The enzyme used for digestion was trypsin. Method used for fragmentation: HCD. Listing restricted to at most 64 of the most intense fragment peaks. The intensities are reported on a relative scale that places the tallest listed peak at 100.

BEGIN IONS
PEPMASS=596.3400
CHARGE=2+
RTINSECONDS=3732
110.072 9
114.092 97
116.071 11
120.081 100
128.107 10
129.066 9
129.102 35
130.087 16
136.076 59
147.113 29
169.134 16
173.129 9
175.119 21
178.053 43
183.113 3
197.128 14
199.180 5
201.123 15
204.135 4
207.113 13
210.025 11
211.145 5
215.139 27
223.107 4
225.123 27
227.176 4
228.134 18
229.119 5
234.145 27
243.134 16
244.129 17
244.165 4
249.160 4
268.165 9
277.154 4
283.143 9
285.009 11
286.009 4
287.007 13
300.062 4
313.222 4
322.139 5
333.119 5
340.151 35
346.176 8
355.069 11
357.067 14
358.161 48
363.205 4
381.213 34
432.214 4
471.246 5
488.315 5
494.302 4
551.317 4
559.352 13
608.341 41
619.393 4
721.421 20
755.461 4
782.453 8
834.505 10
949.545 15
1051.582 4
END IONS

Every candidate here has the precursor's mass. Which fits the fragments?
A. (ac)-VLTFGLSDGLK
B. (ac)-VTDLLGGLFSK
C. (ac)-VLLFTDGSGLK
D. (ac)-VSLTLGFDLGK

The answer is B, (ac)-VTDLLGGLFSK. b and y ions matched: 1 for A, 12 for B, 1 for C and 3 for D.

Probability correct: 0.90
Fragment assignments:
- 114.092: a1
- 120.081: imm(F)
- 129.102: y1-18
- 130.087: y1-17
- 147.113: y1
- 199.180: internal-LL-28
- 201.123: internal-DL-28
- 215.139: a2
- 225.123: b2-18
- 227.176: internal-LL
- 228.134: internal-LGG
- 229.119: internal-DL
- 234.145: y2
- 243.134: b2
- 340.151: b3-18
- 358.161: b3
- 363.205: y3-18
- 381.213: y3
- 471.246: b4
- 494.302: y4
- 551.317: y5
- 608.341: y6
- 721.421: y7
- 834.505: y8
- 949.545: y9